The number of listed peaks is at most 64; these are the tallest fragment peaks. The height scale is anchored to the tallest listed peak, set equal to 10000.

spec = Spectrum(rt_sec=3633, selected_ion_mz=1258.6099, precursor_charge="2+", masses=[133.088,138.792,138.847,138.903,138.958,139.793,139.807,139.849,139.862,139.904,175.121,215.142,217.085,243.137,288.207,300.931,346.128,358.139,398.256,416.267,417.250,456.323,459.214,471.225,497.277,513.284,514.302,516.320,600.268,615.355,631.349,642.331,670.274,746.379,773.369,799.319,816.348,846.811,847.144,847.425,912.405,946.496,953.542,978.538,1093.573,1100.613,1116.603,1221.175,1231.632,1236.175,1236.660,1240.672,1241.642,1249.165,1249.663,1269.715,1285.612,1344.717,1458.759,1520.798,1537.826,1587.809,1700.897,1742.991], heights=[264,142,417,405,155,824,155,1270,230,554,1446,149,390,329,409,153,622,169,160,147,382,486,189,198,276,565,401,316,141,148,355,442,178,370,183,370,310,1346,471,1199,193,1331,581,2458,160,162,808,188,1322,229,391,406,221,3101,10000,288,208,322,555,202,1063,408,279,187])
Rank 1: SEEINNELENIDGIVTDDVEIR
ID confidence: 0.90
Other possibilities: -
Modified residues: none
Theoretical neutral mass: 2515.1926 Da
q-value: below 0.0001
Peak labels: 175.121 y1 | 217.085 b2 | 288.207 y2 | 346.128 b3 | 358.139 internal-NNE | 417.250 y3 | 459.214 b4 | 471.225 internal-EINN | 516.320 y4 | 631.349 y5 | 670.274 b6-NH3 | 746.379 y6 | 799.319 b7-NH3 | 816.348 b7 | 847.425 y7 | 912.405 b8-NH3 | 946.496 y8 | 1116.603 y10 | 1231.632 y11 | 1285.612 b11 | 1344.717 y12 | 1458.759 y13 | 1587.809 y14 | 1700.897 y15
Likely interfering peptide: QLRDEMPIGVLAVDSIYTPIER (2+), giving 398.256 b3 | 513.284 b4 | 514.302 y4 | 615.355 y5 | 642.331 b5 | 773.369 b6 | 978.538 y8 | 1093.573 y9 | 1537.826 b14 | 1742.991 y16

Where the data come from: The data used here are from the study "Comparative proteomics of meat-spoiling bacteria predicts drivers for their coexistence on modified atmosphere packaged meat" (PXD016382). Sample conditions: material: bacterial cells; medium: meat simulation medium; time: exponential growth phase. The proteins had been digested by trypsin. Measured on Q Exactive HF-X (HCD).